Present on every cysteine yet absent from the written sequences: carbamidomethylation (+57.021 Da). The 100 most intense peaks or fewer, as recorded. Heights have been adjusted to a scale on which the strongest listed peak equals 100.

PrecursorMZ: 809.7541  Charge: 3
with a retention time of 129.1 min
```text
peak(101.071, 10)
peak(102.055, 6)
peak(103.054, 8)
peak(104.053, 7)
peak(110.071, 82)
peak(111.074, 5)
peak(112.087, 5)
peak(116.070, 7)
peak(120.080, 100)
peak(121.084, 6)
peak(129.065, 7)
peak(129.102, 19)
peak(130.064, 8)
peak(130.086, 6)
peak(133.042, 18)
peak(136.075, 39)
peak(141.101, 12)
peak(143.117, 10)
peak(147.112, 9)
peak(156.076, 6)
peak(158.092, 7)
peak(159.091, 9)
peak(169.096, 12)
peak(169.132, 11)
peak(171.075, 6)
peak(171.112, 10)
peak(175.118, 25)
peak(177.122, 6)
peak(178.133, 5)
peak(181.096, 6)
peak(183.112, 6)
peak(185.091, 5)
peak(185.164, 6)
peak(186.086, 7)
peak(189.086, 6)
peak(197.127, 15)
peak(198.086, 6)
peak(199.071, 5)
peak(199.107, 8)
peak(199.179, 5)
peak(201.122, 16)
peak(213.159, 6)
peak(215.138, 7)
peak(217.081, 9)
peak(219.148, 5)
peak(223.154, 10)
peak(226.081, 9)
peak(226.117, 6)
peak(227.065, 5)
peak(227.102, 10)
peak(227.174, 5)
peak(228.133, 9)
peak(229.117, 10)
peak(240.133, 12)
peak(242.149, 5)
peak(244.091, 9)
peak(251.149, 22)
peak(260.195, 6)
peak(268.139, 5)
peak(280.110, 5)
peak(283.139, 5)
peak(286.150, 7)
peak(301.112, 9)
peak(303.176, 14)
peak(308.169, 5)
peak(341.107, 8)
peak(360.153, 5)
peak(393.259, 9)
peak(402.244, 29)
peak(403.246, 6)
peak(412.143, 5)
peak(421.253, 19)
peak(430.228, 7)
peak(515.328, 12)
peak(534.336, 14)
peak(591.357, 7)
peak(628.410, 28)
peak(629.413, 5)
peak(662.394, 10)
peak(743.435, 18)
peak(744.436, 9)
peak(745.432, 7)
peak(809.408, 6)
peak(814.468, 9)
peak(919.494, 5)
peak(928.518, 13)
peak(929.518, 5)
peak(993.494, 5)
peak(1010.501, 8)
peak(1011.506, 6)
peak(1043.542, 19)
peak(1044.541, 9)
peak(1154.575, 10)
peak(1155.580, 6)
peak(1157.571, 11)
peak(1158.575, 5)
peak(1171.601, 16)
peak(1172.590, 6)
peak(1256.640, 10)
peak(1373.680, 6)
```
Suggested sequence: GIIHLGATSCFVQDNADLIVQR (confidence 0.99)
Theoretical neutral mass: 2426.2376 Da | Matched intensity: 67% | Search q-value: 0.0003 | Order taken from the database: G1-I2, I3-H4, T8-C10
Peak identities: 120.080 is imm. F, 110.071 is imm. H, 402.244 is y(3), 628.410 is y(5), 175.118 is y(1), 251.149 is internal-IH, 421.253 is b(4), 1043.542 is y(9), 743.435 is y(6), 133.042 is imm. C(cam), 201.122 is internal-DL-CO, 1171.601 is y(10), 534.336 is b(5), 303.176 is y(2), 928.518 is y(8), 515.328 is y(4), 1157.571 is b(11), 223.154 is internal-IH-CO, 143.117 is a(2), 101.071 is imm. Q, 1154.575 is y(10)-NH3, 229.117 is internal-DL, 1256.640 is b(12), 171.112 is b(2), 662.394 is b(7), 814.468 is y(7), 228.133 is internal-VQ, 393.259 is a(4), 1044.541 is y(9) iso1, 244.091 is internal-QD, 301.112 is internal-DNA, 744.436 is y(6) iso1, 1010.501 is b(10), 286.150 is y(2)-NH3, 158.092 is y(1)-NH3, 129.065 is internal-GA, 591.357 is b(6), 186.086 is internal-NA, 121.084 is imm. F iso1, 403.246 is y(3) iso1, 185.164 is internal-IV-CO, 1011.506 is b(10) iso1, 1155.580 is y(10)-NH3 iso1, 213.159 is internal-IV, 189.086 is internal-TS, 171.075 is internal-TS-H2O, 199.179 is internal-II-CO, 929.518 is y(8) iso1, 227.174 is internal-II, 111.074 is imm. H iso1, 242.149 is internal-LGA, 308.169 is internal-HLG, 1158.575 is b(11) iso1, 112.087 is imm. R-NH3, 629.413 is y(5) iso1

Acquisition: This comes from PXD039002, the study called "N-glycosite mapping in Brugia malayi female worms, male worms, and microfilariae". The sample was sourced from Brugia malayi. The study maps N-linked glycosylation sites across the proteome of the filarial parasite Brugia malayi at three host stages: adult female worms, adult male worms and microfilariae. Tryptic peptides were deglycosylated with PNGase F in 18O water, either without enrichment (total) or after Fbs1-GYR enrichment of N-glycopeptides. Each stage sample was a pooled lysate analysed in technical triplicate. Experimental condition: material: microfilariae; time: microfilariae; treatment: PNGase F deglycosylation in 18O water; extract: total tryptic peptides (no enrichment). Proteins were cut into peptides with trypsin. Instrument used: Q Exactive. Fragmentation used: HCD.